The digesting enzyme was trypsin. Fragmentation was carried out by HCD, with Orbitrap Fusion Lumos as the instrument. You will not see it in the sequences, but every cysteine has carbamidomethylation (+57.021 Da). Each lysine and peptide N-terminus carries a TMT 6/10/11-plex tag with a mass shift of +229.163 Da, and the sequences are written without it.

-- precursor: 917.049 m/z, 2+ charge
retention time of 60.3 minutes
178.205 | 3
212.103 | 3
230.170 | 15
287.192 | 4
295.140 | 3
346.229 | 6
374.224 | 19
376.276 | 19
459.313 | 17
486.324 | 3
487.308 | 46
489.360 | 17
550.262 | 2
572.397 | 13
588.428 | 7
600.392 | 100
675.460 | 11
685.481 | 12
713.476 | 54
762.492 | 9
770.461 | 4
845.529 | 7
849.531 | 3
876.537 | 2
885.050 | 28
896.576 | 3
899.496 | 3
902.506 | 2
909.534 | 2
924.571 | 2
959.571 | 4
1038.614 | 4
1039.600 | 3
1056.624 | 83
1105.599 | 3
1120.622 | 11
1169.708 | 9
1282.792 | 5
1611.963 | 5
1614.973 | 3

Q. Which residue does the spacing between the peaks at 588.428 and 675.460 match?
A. The separation is 87.032, consistent with serine (S) at residue mass 87.032.

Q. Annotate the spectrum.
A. int. PN (212.103); tag ion (230.170); b1 (287.192); a2 (346.229); b2 (374.224); y1 (376.276); a3 (459.313); b3 (487.308); y2 (489.360); a4 (572.397); y3 (588.428); b4 (600.392); y4 (675.460); a5 (685.481); b5 (713.476); y5 (762.492); y6-CH4SO (845.529); p-CH4SO^2 (885.050); a7 (896.576); y6 (909.534); b7 (924.571); y7-CH4SO (959.571); y8-CH4SO (1056.624); y8 (1120.622); y9-CH4SO (1169.708); y10-CH4SO (1282.792)

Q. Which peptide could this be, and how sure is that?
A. GSILIPNM[Oxidation]SSVLK (99%)

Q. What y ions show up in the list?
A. y1, y2, y3, y4, y5, y6 and y8.

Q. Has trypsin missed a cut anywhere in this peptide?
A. None.

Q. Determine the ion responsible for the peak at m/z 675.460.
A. The ion y4 accounts for m/z 675.460: the last 4 residues (SVLK), charge 1+.

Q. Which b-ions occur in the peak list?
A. b1, b2, b3, b4, b5 and b7.